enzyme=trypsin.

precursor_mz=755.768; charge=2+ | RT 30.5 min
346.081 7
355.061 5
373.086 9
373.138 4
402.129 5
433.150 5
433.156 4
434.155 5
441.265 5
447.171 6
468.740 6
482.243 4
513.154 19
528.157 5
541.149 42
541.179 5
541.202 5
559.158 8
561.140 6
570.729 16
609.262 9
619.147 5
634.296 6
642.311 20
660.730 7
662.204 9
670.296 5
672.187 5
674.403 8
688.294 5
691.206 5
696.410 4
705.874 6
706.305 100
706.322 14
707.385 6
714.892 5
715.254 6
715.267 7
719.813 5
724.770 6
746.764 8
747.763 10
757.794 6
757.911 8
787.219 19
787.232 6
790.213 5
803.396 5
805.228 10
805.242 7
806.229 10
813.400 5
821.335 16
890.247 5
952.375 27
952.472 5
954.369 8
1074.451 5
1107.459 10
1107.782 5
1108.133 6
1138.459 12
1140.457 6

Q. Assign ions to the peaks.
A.
- 609.26: y5
- 706.31: y6
- 821.34: y7
- 952.38: y8
- 1138.46: y9
- 373.09: b2
- 559.16: b3
- 805.23: b5
- 642.31: y6-CH4SO
- 688.29: y6-H2O
- 1074.45: y9-CH4SO
- 541.15: b3-H2O
- 672.19: b4-H2O
- 787.22: b5-H2O
- 746.76: prec-H2O^2
- 433.16: WMD internal
- 806.23: b5 iso1

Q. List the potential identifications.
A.
#1 EY[+79.9663]WMDPEGEM[+15.9949]K [99%]

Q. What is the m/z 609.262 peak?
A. Ion y5 is the peak at m/z 609.262: the last 5 residues (EGEMK), charge 1+.

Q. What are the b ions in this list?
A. b2, b3 and b5.

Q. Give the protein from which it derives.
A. Activated RNA polymerase II transcriptional coactivator p15 (SUB1, P53999), residues 87 to 97.

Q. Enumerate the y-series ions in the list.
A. y5, y6, y7, y8 and y9.